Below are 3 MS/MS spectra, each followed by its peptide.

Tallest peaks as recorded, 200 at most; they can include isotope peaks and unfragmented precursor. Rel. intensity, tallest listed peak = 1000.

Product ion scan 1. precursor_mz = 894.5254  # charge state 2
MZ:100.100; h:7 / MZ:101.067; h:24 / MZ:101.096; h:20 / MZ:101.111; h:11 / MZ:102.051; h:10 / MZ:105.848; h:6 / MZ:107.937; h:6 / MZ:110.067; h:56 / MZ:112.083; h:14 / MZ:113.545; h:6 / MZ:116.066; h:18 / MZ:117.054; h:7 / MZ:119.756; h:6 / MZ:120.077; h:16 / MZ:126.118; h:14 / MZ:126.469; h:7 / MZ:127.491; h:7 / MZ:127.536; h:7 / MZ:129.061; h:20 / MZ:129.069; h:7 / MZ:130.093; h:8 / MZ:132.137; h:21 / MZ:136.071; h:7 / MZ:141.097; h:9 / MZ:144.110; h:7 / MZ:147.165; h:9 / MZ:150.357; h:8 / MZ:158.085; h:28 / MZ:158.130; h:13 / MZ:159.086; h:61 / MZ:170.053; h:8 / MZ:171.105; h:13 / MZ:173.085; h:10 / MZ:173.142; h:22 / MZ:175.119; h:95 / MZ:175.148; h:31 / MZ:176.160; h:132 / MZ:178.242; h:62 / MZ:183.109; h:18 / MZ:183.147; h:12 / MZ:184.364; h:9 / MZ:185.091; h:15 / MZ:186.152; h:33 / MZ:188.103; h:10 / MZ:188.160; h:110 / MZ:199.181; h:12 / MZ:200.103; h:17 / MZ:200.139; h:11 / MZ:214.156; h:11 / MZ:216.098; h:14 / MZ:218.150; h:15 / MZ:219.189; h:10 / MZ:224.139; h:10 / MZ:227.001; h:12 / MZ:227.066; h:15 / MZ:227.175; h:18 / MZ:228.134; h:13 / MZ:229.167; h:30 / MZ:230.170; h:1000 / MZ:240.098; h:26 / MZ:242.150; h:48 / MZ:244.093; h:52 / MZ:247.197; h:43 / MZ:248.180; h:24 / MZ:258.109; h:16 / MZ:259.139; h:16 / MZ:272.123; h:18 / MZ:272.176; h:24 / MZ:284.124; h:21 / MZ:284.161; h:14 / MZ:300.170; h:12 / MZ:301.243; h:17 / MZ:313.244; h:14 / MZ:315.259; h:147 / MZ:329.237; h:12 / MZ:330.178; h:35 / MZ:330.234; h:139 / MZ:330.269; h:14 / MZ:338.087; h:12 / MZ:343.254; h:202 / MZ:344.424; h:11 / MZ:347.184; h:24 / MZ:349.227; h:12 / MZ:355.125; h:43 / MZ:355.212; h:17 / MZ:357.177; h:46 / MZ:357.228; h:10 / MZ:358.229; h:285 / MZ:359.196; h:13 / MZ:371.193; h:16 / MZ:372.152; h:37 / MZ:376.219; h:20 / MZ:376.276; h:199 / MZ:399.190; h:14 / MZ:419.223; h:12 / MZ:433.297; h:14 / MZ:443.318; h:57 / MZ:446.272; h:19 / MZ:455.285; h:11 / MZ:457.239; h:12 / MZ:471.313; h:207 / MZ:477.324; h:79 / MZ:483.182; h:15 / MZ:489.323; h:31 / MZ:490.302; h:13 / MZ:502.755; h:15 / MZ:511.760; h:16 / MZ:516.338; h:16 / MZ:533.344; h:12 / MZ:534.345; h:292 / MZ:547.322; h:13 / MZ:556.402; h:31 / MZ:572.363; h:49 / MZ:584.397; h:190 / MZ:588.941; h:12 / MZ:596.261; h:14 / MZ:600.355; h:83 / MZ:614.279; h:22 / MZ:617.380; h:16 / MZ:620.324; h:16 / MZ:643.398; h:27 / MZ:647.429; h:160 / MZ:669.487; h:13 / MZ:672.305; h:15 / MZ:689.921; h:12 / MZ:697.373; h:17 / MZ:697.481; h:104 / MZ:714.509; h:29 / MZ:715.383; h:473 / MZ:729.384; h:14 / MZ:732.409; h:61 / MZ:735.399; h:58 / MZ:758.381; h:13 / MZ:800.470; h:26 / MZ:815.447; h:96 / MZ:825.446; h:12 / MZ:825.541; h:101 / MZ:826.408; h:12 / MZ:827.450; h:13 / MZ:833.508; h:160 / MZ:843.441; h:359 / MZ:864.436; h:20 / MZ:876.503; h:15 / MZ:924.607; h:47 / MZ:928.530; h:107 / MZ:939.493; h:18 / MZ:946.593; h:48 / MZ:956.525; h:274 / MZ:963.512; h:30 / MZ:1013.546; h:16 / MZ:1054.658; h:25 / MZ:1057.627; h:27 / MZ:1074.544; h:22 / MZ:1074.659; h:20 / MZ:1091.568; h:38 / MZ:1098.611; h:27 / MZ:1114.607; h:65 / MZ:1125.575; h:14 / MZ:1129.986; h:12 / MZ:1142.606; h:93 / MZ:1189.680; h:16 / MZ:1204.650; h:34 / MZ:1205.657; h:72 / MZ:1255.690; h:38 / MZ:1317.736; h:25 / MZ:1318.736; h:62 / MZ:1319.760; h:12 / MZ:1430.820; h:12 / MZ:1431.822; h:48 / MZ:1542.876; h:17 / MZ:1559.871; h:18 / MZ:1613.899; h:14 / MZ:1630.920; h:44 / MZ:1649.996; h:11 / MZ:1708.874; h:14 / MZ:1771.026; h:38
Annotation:
230.170,tag ion
358.229,b(1)
471.313,b(2)
584.397,b(3)
330.234,a(1)
697.481,b(4)
825.541,b(5)
175.119,y(1)
735.399,y(7)
443.318,a(2)
924.607,b(6)
357.177,QVE internal
1091.568,y(10)
330.178,y(3)-NH3
1204.650,y(11)
556.402,a(3)
963.512,y(9)
1317.736,y(12)
1074.544,y(10)-NH3
864.436,y(8)
446.272,y(4)
259.139,y(2)-NH3
126.118,reporter ion
547.322,y(5)
669.487,a(4)
359.196,y(7)-H2O^2+
1430.820,y(13)
Match: [TMT6plex]-QLLLQVESTTVATR
P(correct): 0.99
Modifications: a TMT 6/10/11-plex tag on the N-terminus
Neutral mass: 1787.036 Da

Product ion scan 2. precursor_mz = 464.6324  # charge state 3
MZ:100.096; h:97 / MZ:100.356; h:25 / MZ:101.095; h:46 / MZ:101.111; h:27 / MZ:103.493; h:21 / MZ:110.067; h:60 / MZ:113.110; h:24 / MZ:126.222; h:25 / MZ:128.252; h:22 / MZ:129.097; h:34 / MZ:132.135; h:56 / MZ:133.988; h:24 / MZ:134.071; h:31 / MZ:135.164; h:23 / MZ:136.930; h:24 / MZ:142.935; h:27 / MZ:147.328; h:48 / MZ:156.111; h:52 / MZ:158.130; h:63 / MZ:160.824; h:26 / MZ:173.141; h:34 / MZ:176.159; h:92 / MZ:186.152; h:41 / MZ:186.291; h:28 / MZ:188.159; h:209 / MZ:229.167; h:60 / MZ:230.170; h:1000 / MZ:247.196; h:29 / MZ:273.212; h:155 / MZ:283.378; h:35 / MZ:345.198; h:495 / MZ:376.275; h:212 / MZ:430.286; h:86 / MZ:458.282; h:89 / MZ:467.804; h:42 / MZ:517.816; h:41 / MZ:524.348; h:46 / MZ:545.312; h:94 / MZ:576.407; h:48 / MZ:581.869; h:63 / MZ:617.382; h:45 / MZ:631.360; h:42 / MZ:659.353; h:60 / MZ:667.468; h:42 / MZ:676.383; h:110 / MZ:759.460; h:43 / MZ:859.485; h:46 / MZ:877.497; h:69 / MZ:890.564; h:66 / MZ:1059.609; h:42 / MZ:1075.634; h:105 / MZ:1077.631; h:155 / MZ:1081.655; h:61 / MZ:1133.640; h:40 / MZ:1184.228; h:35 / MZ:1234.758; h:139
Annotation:
230.170,tag ion
345.198,b(1)
376.275,y(1)
676.383,b(4)
458.282,b(2)
430.286,a(2)
524.348,y(7)^2+
467.804,y(6)^2+
Match: [TMT6plex]-DLFALARK[TMT6plex]
P(correct): 0.90
Modifications: a TMT 6/10/11-plex tag on the N-terminus and a TMT 6/10/11-plex tag on K8
Neutral mass: 1390.875 Da

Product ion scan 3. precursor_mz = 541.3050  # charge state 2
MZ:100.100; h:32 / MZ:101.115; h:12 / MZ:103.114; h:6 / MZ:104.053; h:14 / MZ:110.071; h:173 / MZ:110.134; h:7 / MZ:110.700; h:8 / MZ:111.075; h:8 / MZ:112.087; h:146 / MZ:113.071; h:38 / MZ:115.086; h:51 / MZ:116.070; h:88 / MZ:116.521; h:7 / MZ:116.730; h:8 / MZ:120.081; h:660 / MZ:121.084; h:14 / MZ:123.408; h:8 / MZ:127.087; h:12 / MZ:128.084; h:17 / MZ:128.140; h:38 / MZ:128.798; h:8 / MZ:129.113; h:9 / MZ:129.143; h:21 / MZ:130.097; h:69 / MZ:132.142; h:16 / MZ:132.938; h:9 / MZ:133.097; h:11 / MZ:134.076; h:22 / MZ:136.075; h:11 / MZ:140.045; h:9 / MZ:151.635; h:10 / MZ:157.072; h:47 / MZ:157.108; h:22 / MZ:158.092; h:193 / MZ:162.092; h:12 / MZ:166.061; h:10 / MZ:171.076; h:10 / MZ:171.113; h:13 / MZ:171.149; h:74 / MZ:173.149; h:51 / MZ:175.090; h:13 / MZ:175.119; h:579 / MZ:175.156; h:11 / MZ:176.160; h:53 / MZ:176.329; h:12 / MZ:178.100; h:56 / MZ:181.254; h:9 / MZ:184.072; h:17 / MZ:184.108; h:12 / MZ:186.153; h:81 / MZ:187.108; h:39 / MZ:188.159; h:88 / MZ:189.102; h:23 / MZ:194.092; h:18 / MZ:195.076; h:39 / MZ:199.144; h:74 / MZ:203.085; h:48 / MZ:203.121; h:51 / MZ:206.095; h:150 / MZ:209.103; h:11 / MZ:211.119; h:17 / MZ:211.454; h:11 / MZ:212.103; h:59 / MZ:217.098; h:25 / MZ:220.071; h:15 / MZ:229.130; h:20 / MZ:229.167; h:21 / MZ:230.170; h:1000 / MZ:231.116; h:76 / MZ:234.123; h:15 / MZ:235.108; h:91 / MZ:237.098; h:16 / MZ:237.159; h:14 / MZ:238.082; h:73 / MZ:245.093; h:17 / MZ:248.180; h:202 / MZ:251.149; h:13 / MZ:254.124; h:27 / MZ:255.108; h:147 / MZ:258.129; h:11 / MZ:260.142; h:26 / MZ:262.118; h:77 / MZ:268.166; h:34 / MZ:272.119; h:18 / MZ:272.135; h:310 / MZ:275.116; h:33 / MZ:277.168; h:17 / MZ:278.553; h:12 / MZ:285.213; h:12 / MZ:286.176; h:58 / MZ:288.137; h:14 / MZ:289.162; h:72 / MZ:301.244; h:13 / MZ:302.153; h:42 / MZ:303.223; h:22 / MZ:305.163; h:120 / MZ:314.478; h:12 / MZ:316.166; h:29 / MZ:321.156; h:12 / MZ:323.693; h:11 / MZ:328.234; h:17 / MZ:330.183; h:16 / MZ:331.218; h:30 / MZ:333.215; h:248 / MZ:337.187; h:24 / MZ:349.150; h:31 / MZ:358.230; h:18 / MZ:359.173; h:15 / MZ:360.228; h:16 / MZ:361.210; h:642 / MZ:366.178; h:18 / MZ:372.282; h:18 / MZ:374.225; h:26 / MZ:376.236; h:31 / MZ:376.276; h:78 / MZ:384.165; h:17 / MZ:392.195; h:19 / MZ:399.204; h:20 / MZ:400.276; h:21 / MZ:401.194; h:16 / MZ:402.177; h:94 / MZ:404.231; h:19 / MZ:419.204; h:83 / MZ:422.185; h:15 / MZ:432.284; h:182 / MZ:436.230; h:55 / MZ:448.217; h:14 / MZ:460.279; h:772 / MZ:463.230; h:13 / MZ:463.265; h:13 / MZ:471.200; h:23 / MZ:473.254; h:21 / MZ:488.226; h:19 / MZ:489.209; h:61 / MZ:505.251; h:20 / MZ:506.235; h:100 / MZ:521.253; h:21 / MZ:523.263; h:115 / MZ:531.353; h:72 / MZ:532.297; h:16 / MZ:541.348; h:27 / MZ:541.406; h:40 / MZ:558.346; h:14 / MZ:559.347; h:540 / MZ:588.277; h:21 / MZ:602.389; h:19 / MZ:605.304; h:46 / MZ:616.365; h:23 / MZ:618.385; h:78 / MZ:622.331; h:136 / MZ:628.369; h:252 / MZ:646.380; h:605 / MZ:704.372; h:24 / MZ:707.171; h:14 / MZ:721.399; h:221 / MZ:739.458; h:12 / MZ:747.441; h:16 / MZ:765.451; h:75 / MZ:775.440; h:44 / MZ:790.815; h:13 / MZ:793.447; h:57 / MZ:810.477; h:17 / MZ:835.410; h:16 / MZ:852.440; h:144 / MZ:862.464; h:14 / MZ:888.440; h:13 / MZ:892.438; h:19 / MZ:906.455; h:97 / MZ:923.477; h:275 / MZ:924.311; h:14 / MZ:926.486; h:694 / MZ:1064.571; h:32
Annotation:
230.170,tag ion
460.279,b(2)
120.081,imm F
361.210,b(1)
646.380,b(4)
175.119,y(1)
559.347,b(3)
272.135,y(2)-NH3
628.369,b(4)-H2O
333.215,a(1)
721.399,y(6)
158.092,y(1)-NH3
432.284,a(2)
112.087,imm R-NH3
622.331,y(5)
523.263,y(4)
506.235,y(4)-NH3
235.108,SF internal
419.204,y(3)-NH3
618.385,a(4)
262.118,FN internal
765.451,a(5)
171.149,VV-CO internal
199.144,VV internal
531.353,a(3)
289.162,y(2)
286.176,VVS internal
793.447,b(5)
436.230,y(3)
605.304,y(5)-NH3
775.440,b(5)-H2O
187.108,VS internal
128.140,reporter ion
268.166,VVS-H2O internal
349.150,SFN internal
217.098,SF-H2O internal
704.372,y(6)-NH3
157.108,y(1)-H2O
129.143,reporter ion
505.251,y(4)-H2O
532.297,parent-H2O^2+
234.123,FN-CO internal
104.053,imm M
121.084,imm F isotope
448.217,VSFN internal
129.113,imm R
Match: [TMT6plex]-MVVSFNR
P(correct): 0.99
Modifications: a TMT 6/10/11-plex tag on the N-terminus
Neutral mass: 1080.595 Da

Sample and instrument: Sample from Homo sapiens. Proteins were cut into peptides with trypsin. Instrument used: Q Exactive.